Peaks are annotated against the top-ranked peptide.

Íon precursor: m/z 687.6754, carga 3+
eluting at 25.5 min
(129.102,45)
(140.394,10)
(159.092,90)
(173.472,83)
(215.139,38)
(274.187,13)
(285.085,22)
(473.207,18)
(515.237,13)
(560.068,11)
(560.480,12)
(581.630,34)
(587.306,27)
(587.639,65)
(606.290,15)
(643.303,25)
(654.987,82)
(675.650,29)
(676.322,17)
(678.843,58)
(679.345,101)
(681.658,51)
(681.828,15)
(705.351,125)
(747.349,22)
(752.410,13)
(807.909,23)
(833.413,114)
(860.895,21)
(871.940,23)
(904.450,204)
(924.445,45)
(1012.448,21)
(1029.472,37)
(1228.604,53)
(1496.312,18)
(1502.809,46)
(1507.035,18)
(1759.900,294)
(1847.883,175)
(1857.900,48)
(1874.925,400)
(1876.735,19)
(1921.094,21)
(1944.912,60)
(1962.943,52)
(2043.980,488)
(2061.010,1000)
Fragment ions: 274.187: y2 +RV, 705.351: y6, 833.413: y7 +Q, 904.450: y8 +A, 1502.809: y13, 1759.900: y15 +QE, 587.306: y15+++, 1874.925: y16 +D, 1029.472: b8, 515.237: b8++, 1228.604: b10 +KA, 807.909: y14-NH3++, 871.940: y15-NH3++, 1857.900: y16-NH3, 1012.448: b8-NH3, 606.290: b10-NH3++, 2061.010: prec, 159.092: immonium W
ID: WDQETRNVKAQSQTDRV
Confidence in the match: 99%
Other candidates: nothing close
Elemental formula: C85H137N29O31 | Backbone bonds with an ion: 8 of 16 | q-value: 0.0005 | Source protein: HLA class I histocompatibility antigen, A alpha chain (HLA-A, P04439) | Residues: 84-100 | Organism: Homo sapiens | Observed mass: 2060.004 Da

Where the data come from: Organism of origin: Homo sapiens. Peptides presented by HLA-DQ8 were immunopurified from one EBV-transformed B lymphoblastoid cell line to identify linear, spliced and modified peptides. The design is a single sample split into HPLC fractions, with no comparison between conditions. Digestion protocol: none (no protease). Recorded on Orbitrap Fusion.